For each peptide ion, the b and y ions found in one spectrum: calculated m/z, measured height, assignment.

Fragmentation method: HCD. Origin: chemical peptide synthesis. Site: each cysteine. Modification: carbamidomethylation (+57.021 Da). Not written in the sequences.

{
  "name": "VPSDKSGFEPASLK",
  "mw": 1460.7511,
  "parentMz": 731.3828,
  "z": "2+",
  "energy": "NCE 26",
  "ms2": [[515.319, 21, "y5"], [527.282, 14, "b5"], [633.322, 14, "y12 2+"], [681.849, 100, "y13 2+"], [848.451, 7, "y8"], [935.483, 14, "y9"], [947.447, 14, "b9"], [1265.637, 7, "y12"]]
}

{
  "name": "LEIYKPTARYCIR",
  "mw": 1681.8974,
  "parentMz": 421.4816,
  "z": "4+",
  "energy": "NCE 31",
  "ms2": [[175.119, 6, "y1"], [243.134, 12, "b2"], [346.183, 3, "y8 3+"], [388.882, 3, "y9 3+"], [419.721, 2, "y6 2+"], [443.236, 3, "y10 3+"], [470.245, 6, "y7 2+"], [480.931, 5, "y11 3+"], [518.771, 100, "y8 2+"], [519.281, 53, "b4"], [523.945, 4, "y12 3+"], [582.819, 37, "y9 2+"], [611.297, 2, "y4"], [664.351, 55, "y10 2+"], [720.893, 1, "y11 2+"]]
}

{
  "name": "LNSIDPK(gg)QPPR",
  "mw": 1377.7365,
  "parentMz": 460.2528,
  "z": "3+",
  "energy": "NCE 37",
  "ms2": [[175.119, 36, "y1"], [185.116, 3, "y3 2+"], [228.134, 20, "b2"], [272.172, 19, "y2"], [315.166, 14, "b3"], [369.224, 100, "y3"], [418.741, 55, "y6 2+"], [476.254, 2, "y7 2+"], [497.283, 47, "y4"], [543.277, 2, "b5"], [739.421, 16, "y5"], [836.474, 56, "y6"], [951.501, 15, "y7"], [1064.585, 2, "y8"]]
}

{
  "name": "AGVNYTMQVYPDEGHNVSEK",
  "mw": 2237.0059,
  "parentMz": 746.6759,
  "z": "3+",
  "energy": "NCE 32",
  "ms2": [[129.066, 5, "b2"], [147.113, 7, "y1"], [228.134, 23, "b3"], [276.155, 2, "y2"], [342.177, 8, "b4"], [357.182, 2, "y6 2+"], [363.187, 12, "y3"], [385.693, 2, "y7 2+"], [450.215, 2, "y8 2+"], [462.256, 4, "y4"], [505.241, 6, "b5"], [507.728, 2, "y9 2+"], [556.254, 38, "y10 2+"], [576.299, 12, "y5"], [606.288, 4, "b6"], [637.786, 18, "y11 2+"], [687.320, 2, "y12 2+"], [713.358, 5, "y6"], [737.329, 4, "b7"], [751.350, 3, "y13 2+"], [770.379, 14, "y7"], [816.870, 4, "y14 2+"], [865.387, 4, "b8"], [867.394, 3, "y15 2+"], [899.422, 15, "y8"], [964.456, 3, "b9"], [1014.449, 14, "y9"], [1111.501, 100, "y10"], [1274.565, 36, "y11"], [1373.633, 12, "y12"], [1501.692, 3, "y13"]]
}

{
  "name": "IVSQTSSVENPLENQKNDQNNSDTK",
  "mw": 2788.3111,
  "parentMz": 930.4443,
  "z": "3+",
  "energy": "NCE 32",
  "ms2": [[147.113, 9, "y1"], [213.160, 100, "b2"], [248.160, 59, "y2"], [300.192, 11, "b3"], [363.187, 14, "y3"], [428.250, 5, "b4"], [450.219, 21, "y4"], [529.298, 9, "b5"], [564.262, 18, "y5"], [582.268, 10, "y10 2+"], [678.305, 21, "y6"], [703.319, 10, "y12 2+"], [767.840, 6, "y13 2+"], [806.364, 30, "y7"], [824.382, 8, "y14 2+"], [872.908, 70, "y15 2+"], [921.391, 38, "y8"], [929.930, 46, "y16 2+"], [994.451, 44, "y17 2+"], [1035.434, 45, "y9"], [1043.985, 24, "y18 2+"], [1045.516, 5, "b10"], [1087.501, 43, "y19 2+"], [1131.017, 60, "y20 2+"], [1163.529, 24, "y10"], [1181.541, 64, "y21 2+"], [1245.571, 6, "y22 2+"], [1271.586, 6, "b23 2+"], [1289.087, 32, "y23 2+"], [1291.587, 12, "y11"], [1405.630, 25, "y12"], [1534.673, 18, "y13"], [1647.757, 2, "y14"], [1744.810, 20, "y15"], [1858.853, 4, "y16"]]
}

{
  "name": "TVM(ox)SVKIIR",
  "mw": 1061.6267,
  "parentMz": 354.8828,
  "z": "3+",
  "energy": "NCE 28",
  "ms2": [[175.119, 12, "y1"], [201.123, 8, "b2"], [265.195, 4, "y4 2+"], [288.203, 13, "y2"], [314.729, 4, "y5 2+"], [358.245, 13, "y6 2+"], [401.287, 28, "y3"], [431.763, 100, "y7 2+"], [481.297, 48, "y8 2+"], [529.382, 34, "y4"], [628.450, 13, "y5"], [715.482, 33, "y6"], [862.518, 2, "y7"]]
}

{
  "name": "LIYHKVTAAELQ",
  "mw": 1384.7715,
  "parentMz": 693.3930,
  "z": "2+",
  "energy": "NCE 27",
  "ms2": [[147.076, 100, "y1"], [227.175, 24, "b2"], [260.160, 73, "y2"], [389.203, 6, "y3"], [390.239, 3, "b3"], [460.240, 6, "y4"], [463.777, 3, "b8 2+"], [498.777, 5, "y9 2+"], [499.295, 17, "b9 2+"], [527.298, 13, "b4"], [531.277, 3, "y5"], [563.816, 65, "b10 2+"], [580.309, 28, "y10 2+"], [620.358, 61, "b11 2+"], [632.325, 6, "y6"], [636.851, 5, "y11 2+"], [655.393, 15, "b5"], [731.393, 2, "y7"], [754.461, 24, "b6"], [855.509, 15, "b7"], [859.488, 14, "y8"], [926.546, 15, "b8"], [996.547, 17, "y9"], [997.583, 35, "b9"], [1126.625, 84, "b10"], [1159.611, 21, "y10"], [1239.710, 54, "b11"]]
}

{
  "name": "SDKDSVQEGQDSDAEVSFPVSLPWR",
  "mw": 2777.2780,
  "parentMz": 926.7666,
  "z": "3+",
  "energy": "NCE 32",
  "ms2": [[175.119, 13, "y1"], [203.066, 3, "b2"], [331.161, 1, "b3"], [427.748, 13, "y7 2+"], [446.188, 4, "b4"], [458.251, 20, "y3"], [501.282, 3, "y8 2+"], [533.220, 3, "b5"], [571.335, 4, "y4"], [632.289, 9, "b6"], [658.367, 23, "y5"], [696.281, 1, "b13 2+"], [731.800, 1, "b14 2+"], [757.436, 10, "y6"], [760.347, 6, "b7"], [796.321, 1, "b15 2+"], [854.488, 100, "y7"], [889.390, 7, "b8"], [1001.557, 19, "y8"], [1074.470, 1, "b10"], [1088.589, 40, "y9"], [1187.657, 11, "y10"], [1189.497, 1, "b11"], [1316.700, 3, "y11"], [1387.737, 3, "y12"], [1391.556, 3, "b13"], [1462.593, 1, "b14"], [1591.635, 1, "b15"]]
}

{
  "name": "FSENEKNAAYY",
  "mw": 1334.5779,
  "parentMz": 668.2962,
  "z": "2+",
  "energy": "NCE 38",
  "ms2": [[182.081, 100, "y1"], [235.108, 36, "b2"], [345.145, 55, "y2"], [364.150, 6, "b3"], [478.193, 13, "b4"], [607.236, 25, "b5"], [729.357, 9, "y6"], [735.331, 12, "b6"], [849.374, 20, "b7"], [920.411, 25, "b8"], [991.448, 13, "b9"]]
}

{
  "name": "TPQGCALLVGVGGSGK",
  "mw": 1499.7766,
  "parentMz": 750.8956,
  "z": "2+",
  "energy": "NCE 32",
  "ms2": [[147.113, 5, "y1"], [199.108, 14, "b2"], [204.134, 15, "y2"], [291.166, 13, "y3"], [327.166, 7, "b3"], [348.188, 12, "y4"], [384.188, 10, "b4"], [405.209, 63, "y5"], [504.278, 16, "y6"], [544.218, 7, "b5"], [561.299, 100, "y7"], [615.255, 8, "b6"], [651.845, 6, "y14 2+"], [660.367, 56, "y8"], [700.372, 66, "y15 2+"], [728.340, 15, "b7"], [773.452, 52, "y9"], [841.424, 11, "b8"], [886.536, 31, "y10"], [940.492, 6, "b9"], [957.573, 27, "y11"], [997.514, 5, "b10"], [1096.582, 1, "b11"], [1117.603, 17, "y12"], [1174.625, 63, "y13"], [1302.683, 19, "y14"]]
}

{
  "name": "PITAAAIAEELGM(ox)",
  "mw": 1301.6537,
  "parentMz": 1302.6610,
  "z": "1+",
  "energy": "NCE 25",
  "ms2": [[211.144, 2, "b2"], [223.075, 2, "y2"], [312.192, 8, "b3"], [336.159, 5, "y3"], [383.229, 11, "b4"], [454.266, 24, "b5"], [465.201, 3, "y4"], [525.303, 93, "b6"], [594.244, 4, "y5"], [638.387, 82, "b7"], [665.281, 13, "y6"], [709.424, 50, "b8"], [778.365, 14, "y7"], [838.467, 46, "b9"], [849.402, 9, "y8"], [920.439, 4, "y9"], [967.509, 100, "b10"], [991.477, 3, "y10"], [1080.594, 55, "b11"], [1092.524, 3, "y11"], [1137.615, 22, "b12"]]
}